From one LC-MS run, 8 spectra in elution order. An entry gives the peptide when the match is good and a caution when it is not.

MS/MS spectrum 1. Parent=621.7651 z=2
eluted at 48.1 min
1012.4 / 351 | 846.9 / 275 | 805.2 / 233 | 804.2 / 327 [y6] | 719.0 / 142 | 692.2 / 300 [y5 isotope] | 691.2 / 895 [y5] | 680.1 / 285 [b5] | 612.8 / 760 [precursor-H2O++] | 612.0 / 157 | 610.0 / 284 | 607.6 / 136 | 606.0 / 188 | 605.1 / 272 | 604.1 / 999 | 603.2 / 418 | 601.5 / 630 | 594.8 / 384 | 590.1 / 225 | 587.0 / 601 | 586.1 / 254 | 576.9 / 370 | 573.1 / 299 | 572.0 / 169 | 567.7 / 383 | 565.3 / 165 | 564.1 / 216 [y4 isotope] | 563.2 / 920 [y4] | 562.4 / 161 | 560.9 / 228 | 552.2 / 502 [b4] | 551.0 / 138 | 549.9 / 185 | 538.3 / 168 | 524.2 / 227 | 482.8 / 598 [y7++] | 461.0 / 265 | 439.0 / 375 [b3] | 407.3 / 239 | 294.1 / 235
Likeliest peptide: YDC(cam)IQN(deam)C(cam)LR [0.90]
Molecular formula: C50H79N15O18S2
Monoisotopic mass: 1241.5169 Da
Cleavages seen: 4 of 8
Residues the ladder does not order: Y1-D2, N6-R9

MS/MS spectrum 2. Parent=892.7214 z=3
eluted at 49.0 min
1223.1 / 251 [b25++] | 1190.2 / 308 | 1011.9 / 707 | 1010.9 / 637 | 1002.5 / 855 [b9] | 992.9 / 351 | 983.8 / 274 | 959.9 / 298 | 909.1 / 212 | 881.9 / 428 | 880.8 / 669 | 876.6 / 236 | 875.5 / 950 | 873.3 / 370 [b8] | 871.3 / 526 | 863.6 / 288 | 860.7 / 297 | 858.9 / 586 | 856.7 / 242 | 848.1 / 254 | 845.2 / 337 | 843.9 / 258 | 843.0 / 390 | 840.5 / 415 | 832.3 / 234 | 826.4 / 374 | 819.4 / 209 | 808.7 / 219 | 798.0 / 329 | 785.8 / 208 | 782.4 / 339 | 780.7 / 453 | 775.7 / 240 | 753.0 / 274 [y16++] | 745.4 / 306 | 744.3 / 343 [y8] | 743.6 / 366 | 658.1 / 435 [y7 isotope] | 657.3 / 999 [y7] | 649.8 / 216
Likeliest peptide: NGEDAEEKEAVVEDDSAGSSPN(deam)AAAGR [0.60]

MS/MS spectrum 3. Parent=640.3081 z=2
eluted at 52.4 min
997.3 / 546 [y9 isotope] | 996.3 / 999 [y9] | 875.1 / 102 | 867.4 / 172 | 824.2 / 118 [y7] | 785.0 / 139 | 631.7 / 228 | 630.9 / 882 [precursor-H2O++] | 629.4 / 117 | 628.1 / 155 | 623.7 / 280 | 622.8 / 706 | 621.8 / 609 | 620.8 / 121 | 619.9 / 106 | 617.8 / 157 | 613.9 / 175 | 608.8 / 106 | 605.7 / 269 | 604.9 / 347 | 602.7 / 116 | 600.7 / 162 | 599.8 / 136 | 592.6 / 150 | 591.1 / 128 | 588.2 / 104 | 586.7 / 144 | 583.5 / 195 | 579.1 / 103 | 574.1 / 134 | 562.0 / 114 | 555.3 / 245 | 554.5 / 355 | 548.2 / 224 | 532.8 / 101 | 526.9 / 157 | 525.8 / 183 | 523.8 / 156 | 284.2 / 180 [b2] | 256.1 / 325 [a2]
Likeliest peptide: (cam)-LIGDGC(cam)QAFNK [0.25]

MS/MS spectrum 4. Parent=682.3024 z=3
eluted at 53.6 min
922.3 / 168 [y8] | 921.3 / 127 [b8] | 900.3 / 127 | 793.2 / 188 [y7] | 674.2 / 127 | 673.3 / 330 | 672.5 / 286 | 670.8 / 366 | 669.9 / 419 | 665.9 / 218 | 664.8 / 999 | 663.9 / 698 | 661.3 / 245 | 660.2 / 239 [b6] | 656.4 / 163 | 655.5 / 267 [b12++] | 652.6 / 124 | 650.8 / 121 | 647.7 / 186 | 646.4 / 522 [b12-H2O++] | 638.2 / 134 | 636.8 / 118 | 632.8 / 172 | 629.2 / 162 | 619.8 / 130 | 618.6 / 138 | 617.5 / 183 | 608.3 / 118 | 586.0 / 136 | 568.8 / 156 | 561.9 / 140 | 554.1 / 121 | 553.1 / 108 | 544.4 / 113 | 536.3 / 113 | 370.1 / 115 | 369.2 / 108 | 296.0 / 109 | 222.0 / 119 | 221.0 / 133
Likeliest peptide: PADTQFTC(cam)TTEGC(cam)LQSTK [0.85]
Molecular formula: C83H133N23O33S2
Monoisotopic mass: 2043.8878 Da
Cleavages seen: 5 of 17
Residues the ladder does not order: P1-F6, T7-C8, C13-K18

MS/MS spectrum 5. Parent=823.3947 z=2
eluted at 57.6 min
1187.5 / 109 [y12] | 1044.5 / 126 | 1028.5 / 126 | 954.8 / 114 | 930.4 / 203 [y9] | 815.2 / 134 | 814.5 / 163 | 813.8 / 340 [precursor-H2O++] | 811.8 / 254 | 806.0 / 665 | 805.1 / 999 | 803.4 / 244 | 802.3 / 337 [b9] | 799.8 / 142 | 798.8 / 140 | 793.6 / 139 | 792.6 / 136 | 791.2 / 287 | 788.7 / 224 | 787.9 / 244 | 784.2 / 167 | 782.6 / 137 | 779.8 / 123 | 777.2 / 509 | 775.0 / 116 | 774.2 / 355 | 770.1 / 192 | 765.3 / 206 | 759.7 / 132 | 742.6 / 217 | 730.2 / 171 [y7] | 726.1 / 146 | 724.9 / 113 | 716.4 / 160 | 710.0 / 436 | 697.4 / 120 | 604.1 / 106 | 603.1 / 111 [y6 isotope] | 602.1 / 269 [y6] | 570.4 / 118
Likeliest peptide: GDIGDTGVSLQGPEGSR with an M+1 precursor [0.65]

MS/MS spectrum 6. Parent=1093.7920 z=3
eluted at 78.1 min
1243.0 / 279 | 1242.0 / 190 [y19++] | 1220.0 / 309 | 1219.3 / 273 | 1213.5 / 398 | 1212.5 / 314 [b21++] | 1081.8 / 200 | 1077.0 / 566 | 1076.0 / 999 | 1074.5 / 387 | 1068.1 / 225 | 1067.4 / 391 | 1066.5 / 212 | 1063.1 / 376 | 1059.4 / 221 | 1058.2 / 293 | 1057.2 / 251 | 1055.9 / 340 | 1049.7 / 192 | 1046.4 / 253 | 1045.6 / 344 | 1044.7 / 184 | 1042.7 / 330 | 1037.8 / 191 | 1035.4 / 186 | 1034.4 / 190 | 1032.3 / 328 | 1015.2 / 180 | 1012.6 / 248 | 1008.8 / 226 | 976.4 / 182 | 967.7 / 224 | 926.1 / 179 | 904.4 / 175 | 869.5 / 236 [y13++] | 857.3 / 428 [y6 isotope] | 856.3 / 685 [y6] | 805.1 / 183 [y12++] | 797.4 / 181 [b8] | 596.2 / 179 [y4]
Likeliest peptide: VEAPESAIEC(cam)EEVVEDTNM(ox)QFPYC(cam)C(cam)TR [0.60]

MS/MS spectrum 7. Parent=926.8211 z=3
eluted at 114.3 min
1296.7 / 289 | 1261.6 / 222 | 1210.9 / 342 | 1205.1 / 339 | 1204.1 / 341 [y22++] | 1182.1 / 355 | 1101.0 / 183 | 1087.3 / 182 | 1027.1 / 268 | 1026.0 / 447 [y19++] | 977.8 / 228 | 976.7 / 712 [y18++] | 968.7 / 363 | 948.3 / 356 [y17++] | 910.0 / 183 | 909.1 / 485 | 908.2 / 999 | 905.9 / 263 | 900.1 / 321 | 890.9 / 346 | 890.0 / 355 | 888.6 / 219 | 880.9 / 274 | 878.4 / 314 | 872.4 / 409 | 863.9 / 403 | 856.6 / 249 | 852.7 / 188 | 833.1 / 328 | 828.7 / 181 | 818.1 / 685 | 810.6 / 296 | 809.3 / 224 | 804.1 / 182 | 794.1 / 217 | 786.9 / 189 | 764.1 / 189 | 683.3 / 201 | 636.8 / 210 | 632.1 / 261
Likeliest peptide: VGTLDQLVGLSDDLGKLDTFVESVTR with an M+1 precursor [0.60]

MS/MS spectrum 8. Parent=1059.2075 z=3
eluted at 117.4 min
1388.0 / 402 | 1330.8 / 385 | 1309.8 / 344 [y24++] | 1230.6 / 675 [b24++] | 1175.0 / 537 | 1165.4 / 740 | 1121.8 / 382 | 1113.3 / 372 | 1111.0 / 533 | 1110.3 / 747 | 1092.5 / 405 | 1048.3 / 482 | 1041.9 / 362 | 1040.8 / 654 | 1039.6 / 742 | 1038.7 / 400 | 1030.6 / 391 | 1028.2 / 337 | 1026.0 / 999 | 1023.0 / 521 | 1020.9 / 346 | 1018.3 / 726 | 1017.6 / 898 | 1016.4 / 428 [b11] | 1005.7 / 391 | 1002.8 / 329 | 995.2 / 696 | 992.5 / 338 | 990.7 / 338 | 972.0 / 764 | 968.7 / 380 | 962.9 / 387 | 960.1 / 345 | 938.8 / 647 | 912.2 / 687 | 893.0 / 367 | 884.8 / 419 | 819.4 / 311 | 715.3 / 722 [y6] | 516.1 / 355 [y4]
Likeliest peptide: VAISGEDTSGVPLEDLQQASSYLVQALDIR with an M+1 precursor [0.25]

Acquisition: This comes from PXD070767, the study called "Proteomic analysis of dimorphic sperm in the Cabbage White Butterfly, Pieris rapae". The sample was sourced from Pieris rapae rapae. The sample: health: wild-caught adult male. Peptides were generated by digestion with trypsin. Instrument = Orbitrap Fusion Lumos; fragmentation = CID. Fragment masses are of low resolution, good to about 0.5 m/z.